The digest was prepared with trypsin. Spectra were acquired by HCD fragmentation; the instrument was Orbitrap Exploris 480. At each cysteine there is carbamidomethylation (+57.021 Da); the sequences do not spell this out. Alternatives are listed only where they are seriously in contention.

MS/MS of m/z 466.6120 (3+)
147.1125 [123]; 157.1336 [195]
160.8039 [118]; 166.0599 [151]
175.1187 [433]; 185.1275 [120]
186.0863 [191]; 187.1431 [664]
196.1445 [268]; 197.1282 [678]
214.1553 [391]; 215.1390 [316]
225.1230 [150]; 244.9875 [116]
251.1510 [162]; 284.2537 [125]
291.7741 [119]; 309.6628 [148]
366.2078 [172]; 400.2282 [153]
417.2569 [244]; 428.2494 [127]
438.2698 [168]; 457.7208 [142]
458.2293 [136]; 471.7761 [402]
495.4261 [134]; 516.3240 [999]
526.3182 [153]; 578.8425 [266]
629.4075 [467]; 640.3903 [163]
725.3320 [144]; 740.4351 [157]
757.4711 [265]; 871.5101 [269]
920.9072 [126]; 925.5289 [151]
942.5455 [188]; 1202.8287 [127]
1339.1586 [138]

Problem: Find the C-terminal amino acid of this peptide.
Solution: R, arginine.

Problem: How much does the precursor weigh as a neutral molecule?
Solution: 1396.814 Da, where the mass equals 3 times (m/z − 1.00728).

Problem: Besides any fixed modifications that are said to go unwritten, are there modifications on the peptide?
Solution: No reportable modification.

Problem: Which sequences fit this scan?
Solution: QITLANQIVNKR
Estimated confidence: 99%
Alternatives: none

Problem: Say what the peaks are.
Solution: 516.3240 is y4 | 197.1282 is internal IT-H2O | 187.1431 is internal IT-CO | 629.4075 is y5 | 175.1187 is y1 | 471.7761 is y8^2+ | 214.1553 is a2 | 215.1390 is internal IT | 871.5101 is y7 | 578.8425 is y10^2+ | 757.4711 is y6 | 417.2569 is y3 | 157.1336 is internal LA-CO | 186.0863 is internal AN | 942.5455 is y8 | 438.2698 is b4-H2O | 740.4351 is y6-NH3 | 400.2282 is y3-NH3 | 225.1230 is b2-NH3 | 185.1275 is internal LA